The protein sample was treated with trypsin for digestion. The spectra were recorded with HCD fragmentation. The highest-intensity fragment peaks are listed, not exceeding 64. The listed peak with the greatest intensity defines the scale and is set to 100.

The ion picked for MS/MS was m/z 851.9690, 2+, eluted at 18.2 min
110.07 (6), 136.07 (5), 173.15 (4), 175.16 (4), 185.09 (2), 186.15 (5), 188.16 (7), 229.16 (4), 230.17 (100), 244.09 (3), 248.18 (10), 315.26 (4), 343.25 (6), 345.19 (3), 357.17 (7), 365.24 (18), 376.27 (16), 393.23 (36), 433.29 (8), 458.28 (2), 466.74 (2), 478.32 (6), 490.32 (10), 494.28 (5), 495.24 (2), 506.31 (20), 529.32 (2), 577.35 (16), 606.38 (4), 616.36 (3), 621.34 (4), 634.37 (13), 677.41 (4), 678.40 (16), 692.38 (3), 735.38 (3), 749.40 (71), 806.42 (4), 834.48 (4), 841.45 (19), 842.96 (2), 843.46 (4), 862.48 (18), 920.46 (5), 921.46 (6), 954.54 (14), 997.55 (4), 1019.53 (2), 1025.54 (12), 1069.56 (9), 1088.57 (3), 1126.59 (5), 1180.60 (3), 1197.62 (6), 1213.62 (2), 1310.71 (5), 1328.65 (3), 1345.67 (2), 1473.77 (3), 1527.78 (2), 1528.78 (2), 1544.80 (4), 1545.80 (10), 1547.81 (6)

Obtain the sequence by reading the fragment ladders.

The precursor ion (m/z 851.9690, charge 2+) has a neutral mass of 1701.923 Da.

Stepping through the y ions from the C-terminus, beginning from water plus a proton (19.018):
y1 376.27: +357.25 = K(+229.16)
y2 490.32: +114.05 = N
y3 577.35: +87.03 = S
y4 678.40: +101.05 = T
y5 841.45: +163.05 = Y
y6 954.54: +113.09 = L/I
y7 1069.56: +115.02 = D
y8 1197.62: +128.06 = Q
y9 1310.71: +113.09 = L/I
Interval from the last y ion to the full peptide (MH+): 392.22 = Y with the terminal +229.16

b ladder, starting at 1.007 for a proton, read from the N-terminus:
b1 393.23: +392.22 = Y with the terminal +229.16
b2 506.31: +113.08 = L/I
b3 634.37: +128.06 = Q
b4 749.40: +115.03 = D
b5 862.48: +113.08 = L/I
b6 1025.54: +163.06 = Y
b7 1126.59: +101.05 = T
b8 1213.62: +87.03 = S
Beyond the last b ion, up to the whole peptide (MH+, less water): 471.30 = a gap consistent with K(+229.16) + N

Peptide matched to the spectrum: [TMT6plex]-YLQDIYTSNK[TMT6plex], computed mass 1701.934 Da. Note that the steps do not separate L from I.

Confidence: confident, 99%
Ions assigned: y1 (376.27), y2 (490.32), y3 (577.35), y4 (678.40), y5 (841.45), y6 (954.54), y7 (1069.56), y8 (1197.62), y9 (1310.71), b1 (393.23), b2 (506.31), b3 (634.37), b4 (749.40), b5 (862.48), b6 (1025.54), b7 (1126.59), b8 (1213.62), y8-NH3 (1180.60), b3-H2O (616.36), a1 (365.24), a2 (478.32), a3 (606.38), a5 (834.48), a6 (997.55), precursor-H2O²⁺ (842.96), precursor-NH3²⁺ (843.46), internal QD (244.09), internal LQD (357.17), imm Y (136.07), cleaved tag (230.17)